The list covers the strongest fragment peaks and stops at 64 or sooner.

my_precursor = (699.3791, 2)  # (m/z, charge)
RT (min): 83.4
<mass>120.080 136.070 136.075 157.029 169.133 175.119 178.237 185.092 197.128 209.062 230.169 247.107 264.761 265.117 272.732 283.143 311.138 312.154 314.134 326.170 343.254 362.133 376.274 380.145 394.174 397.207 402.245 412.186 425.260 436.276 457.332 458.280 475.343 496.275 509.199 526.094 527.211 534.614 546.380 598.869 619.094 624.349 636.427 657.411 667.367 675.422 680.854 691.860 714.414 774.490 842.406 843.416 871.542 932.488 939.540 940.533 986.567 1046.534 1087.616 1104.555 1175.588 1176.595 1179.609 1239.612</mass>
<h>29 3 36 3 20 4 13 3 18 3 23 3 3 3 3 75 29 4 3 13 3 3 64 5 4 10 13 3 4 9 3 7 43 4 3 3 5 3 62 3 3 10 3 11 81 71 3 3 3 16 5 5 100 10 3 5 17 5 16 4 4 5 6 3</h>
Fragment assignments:
mz,ion
376.274,y1 +K(+229.16)
475.343,y2 +V
546.380,y3 +A
675.422,y4 +E
774.490,y5 +V
871.542,y6 +P
436.276,y6^2
986.567,y7 +D
1087.616,y8 +T
311.138,b2 +FY
412.186,b3 +T
527.211,b4 +D
457.332,y2-H2O
657.411,y4-H2O
394.174,b3-H2O
509.199,b4-H2O
283.143,a2
169.133,internal PV-CO
197.128,internal PV
247.107,internal YT-H2O
265.117,internal YT
312.154,internal DPV
314.134,internal TDP
326.170,internal PVE
362.133,internal YTD-H2O
380.145,internal YTD
397.207,internal PVEA
496.275,internal PVEAV
120.080,imm F
136.075,imm Y
230.169,cleaved tag
ID: FYTDPVEAVK(+229.16)
Certainty: high
Formula: C63[13C]4H101N12[15N]O19; Theoretical neutral mass: 1396.7441 Da; Share of listed intensity explained: 75%; Cleavages seen: 8 of 9; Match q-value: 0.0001; Protein: Succinyl-CoA:3-ketoacid-coenzyme A transferase (OXCT1, A0ABI7Z1F6); Residues: 42-51; Taxon: Felis catus; Order taken from the database: F1-Y2

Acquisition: Sample organism: Felis catus. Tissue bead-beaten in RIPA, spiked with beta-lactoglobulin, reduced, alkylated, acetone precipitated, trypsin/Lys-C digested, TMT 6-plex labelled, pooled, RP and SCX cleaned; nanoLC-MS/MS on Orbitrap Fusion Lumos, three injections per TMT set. Enzymatic digestion was performed using trypsin. Tandem mass spectra were obtained on Orbitrap Fusion Lumos.